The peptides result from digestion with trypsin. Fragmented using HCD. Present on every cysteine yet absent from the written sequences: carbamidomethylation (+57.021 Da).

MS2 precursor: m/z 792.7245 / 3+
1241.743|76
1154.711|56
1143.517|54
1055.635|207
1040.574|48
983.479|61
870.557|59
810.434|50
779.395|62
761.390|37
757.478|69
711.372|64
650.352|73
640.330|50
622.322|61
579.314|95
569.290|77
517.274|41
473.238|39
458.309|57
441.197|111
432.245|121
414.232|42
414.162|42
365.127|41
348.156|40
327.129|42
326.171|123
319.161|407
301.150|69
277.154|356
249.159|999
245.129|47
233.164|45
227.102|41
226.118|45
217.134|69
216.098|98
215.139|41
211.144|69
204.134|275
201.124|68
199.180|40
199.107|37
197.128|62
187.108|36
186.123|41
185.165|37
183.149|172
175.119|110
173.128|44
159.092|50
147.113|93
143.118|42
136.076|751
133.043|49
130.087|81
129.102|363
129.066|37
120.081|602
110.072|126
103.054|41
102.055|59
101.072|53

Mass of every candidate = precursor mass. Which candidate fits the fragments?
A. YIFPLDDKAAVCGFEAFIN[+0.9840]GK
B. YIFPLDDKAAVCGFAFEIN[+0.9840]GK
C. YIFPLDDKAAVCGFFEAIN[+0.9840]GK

It is A, YIFPLDDKAAVCGFEAFIN[+0.9840]GK. b and y ions with a match: 10 for A, 8 for B and 8 for C.

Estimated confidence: high, 99%
Peak annotations: a2 (249.159) | Imm-Y (136.076) | Imm-F (120.081) | y3 (319.161) | y1-H2O (129.102) | b2 (277.154) | y2 (204.134) | int. PL-CO (183.149) | int. PLD (326.171) | y4 (432.245) | int. PLDD (441.197) | y5 (579.314) | y1 (147.113) | y1-NH3 (130.087) | int. PLDDK (569.290) | y6 (650.352) | int. FP-CO (217.134) | y3-H2O (301.150) | int. PL (211.144) | y7 (779.395) | y9 (983.479) | Imm-E (102.055) | y10 (1143.517) | int. PLDDKA (640.330) | Imm-C(cam) (133.043) | int. FP (245.129) | y4-H2O (414.232) | int. CGF (365.127) | y2-H2O (186.123) | int. FEA (348.156) | int. FPLD (473.238) | y7-H2O (761.390) | y2-NH3 (187.108)